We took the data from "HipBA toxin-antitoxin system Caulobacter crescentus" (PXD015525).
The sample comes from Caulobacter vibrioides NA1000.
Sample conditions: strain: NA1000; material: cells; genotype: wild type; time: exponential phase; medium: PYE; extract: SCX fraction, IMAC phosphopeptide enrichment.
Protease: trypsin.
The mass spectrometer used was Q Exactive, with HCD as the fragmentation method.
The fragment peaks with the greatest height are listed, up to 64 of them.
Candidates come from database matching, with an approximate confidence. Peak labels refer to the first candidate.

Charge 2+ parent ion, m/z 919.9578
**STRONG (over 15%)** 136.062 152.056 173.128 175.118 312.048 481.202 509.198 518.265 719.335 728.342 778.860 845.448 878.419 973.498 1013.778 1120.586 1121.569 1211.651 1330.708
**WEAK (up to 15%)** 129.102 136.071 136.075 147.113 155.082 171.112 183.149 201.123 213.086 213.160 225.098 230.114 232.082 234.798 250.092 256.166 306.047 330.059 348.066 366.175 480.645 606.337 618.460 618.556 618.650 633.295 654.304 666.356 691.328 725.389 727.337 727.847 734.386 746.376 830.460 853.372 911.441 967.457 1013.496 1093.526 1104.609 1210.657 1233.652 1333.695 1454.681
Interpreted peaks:
175.12  y1
366.18  internal LDH
481.20  a4
509.20  b4
518.27  y4
633.30  y5
719.34  b6
734.39  y12^2
746.38  y6
845.45  y7
911.44  precursor-17^2
973.50  y8
1093.53  b9
1233.65  y10
1330.71  y11
Best candidate: [Formyl]-DLDHPIFQVIDQQSR (moderate, 80%)
Measured neutral mass: 1837.901 Da